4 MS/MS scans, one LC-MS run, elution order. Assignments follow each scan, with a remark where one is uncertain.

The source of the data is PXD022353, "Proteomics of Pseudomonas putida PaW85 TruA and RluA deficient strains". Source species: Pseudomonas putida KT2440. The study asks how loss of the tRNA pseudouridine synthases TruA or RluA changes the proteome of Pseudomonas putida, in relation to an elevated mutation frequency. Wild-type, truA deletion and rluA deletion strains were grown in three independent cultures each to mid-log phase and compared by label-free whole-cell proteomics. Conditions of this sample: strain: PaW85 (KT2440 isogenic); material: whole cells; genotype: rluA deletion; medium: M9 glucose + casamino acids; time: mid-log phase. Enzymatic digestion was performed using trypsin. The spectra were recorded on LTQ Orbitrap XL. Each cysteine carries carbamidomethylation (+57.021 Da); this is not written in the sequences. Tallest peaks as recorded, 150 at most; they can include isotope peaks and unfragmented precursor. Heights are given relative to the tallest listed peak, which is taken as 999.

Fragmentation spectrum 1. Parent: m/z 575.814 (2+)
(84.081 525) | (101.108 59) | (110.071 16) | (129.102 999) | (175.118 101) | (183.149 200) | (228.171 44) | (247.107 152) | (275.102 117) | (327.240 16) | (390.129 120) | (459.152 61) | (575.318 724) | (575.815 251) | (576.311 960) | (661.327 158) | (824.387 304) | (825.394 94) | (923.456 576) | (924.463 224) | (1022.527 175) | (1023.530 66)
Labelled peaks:
- imm K-NH3, 84.081
- a1, 101.108
- y1, 175.118
- b2, 228.171
- b3, 327.240
- precursor++, 575.815
- y6, 661.327
- y7, 824.387
- y7 M+1, 825.394
- y8, 923.456
- y8 M+1, 924.463
- y9, 1022.527
- y9 M+1, 1023.530
Candidates:
1. KVVYTENAAR	99%
Modified residues: none
Matched intensity: 44%
Order not shown by the fragments: T5-A9

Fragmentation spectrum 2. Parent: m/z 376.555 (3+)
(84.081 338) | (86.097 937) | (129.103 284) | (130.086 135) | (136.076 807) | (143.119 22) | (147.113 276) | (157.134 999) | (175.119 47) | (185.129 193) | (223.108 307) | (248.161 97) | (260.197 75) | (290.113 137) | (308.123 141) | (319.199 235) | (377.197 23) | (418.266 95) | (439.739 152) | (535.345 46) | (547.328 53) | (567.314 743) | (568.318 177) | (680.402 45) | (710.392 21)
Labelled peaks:
- imm K-NH3, 84.081
- imm L/I, 86.097
- y1-H2O, 129.103
- y1-NH3, 130.086
- imm Y, 136.076
- y1, 147.113
- y2, 248.161
- y3, 319.199
- y4, 418.266
- b5, 547.328
- b6, 710.392
Candidates:
1. KFITGYVATK	99%
Modified residues: none
Matched intensity: 51%
Order not shown by the fragments: K1-G5

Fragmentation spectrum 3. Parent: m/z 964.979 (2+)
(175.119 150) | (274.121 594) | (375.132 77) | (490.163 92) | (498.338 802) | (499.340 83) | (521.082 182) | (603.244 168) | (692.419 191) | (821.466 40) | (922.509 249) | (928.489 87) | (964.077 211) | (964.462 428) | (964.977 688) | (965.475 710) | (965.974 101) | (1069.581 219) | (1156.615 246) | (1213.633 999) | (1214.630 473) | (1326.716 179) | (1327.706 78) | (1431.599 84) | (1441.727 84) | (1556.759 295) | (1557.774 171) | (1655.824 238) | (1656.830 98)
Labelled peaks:
- y1, 175.119
- b2, 274.121
- CVD internal, 375.132
- CVDD internal, 490.163
- y4, 498.338
- y4 M+1, 499.340
- b5, 603.244
- y6, 692.419
- y7, 821.466
- y8, 922.509
- precursor++, 964.977
- precursor++ M+1, 965.475
- precursor++ M+2, 965.974
- y9, 1069.581
- y10, 1156.615
- y11, 1213.633
- y11 M+1, 1214.630
- y12, 1326.716
- b13, 1431.599
- y13, 1441.727
- y14, 1556.759
- y14 M+1, 1557.774
- y15, 1655.824
- y15 M+1, 1656.830
Candidates:
1. ICVDDLGSFTEGHPLLR	99%
Modified residues: only the fixed ones
Matched intensity: 88%
Order not shown by the fragments: I1-C2, G12-H13, P14-L16

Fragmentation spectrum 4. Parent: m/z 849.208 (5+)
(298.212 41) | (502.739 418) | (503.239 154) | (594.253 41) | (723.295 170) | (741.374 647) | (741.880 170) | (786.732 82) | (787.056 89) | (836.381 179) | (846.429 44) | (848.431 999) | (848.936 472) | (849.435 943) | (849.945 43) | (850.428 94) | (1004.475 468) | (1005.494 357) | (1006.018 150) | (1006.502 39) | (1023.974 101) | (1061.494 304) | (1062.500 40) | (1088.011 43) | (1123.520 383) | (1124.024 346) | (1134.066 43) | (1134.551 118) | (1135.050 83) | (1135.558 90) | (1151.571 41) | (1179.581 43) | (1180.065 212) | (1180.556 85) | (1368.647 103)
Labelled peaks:
- y9++, 502.739
- y9++ M+1, 503.239
- y5, 594.253
- y6, 723.295
- b21+++, 786.732
- y7, 836.381
- b15++, 846.429
- y9, 1004.475
- b18++, 1005.494
- y10, 1061.494
- y10 M+1, 1062.500
- b21++, 1179.581
Candidates:
1. VHKDTEPALAMLKQEGFNYQGYVDIFDAGPAIECDTAK	60%
2. anything else	40%